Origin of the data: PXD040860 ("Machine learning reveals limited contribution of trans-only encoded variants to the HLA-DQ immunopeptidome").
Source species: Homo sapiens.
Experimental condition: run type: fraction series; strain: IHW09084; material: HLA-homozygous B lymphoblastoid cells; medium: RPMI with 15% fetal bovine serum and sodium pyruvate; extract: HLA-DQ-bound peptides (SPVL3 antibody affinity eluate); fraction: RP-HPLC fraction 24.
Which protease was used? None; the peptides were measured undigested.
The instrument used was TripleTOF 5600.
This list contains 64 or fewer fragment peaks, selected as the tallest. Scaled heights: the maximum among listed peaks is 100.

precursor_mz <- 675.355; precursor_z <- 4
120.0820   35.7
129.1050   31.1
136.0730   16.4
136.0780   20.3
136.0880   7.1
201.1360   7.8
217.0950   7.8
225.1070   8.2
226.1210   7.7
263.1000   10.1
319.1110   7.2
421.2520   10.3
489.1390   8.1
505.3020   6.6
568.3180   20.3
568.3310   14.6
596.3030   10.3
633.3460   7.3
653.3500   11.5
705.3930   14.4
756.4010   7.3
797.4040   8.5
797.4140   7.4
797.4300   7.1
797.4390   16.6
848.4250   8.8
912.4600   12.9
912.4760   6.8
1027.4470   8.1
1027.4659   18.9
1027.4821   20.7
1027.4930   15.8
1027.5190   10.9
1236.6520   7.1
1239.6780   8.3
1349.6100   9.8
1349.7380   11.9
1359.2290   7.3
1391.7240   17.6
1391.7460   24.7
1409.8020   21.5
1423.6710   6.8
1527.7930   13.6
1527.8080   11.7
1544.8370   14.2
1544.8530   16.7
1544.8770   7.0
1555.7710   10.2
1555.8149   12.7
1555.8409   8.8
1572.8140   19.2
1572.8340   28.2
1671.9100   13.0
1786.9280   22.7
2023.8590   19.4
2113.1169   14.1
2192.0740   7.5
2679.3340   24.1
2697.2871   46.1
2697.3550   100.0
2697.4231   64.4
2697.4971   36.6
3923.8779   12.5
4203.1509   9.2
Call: RPGRGEPRFISVGYVDDTQFVRF
Estimated confidence: 90%
Formula: C122H184N36O34
Matched intensity: 29%
Bond coverage: 8 of 22
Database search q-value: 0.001
Measured neutral mass: 2697.391 Da
Peak labels:
| m/z | ion |
|---|---|
| 120.08 | imm. F |
| 1572.83 | b14 |
| 1391.75 | b13-H2O |
| 1786.93 | b16 |
| 1409.80 | b13 |
| 1027.48 | y8 |
| 568.32 | y4 |
| 136.08 | imm. Y |
| 705.39 | b13^2 |
| 1544.84 | a14 |
| 1671.91 | b15 |
| 912.46 | y7 |
| 1555.81 | b14-NH3 |
| 653.35 | b6 |
| 421.25 | y3 |
| 1236.65 | b11-NH3 |
| 797.43 | y6 |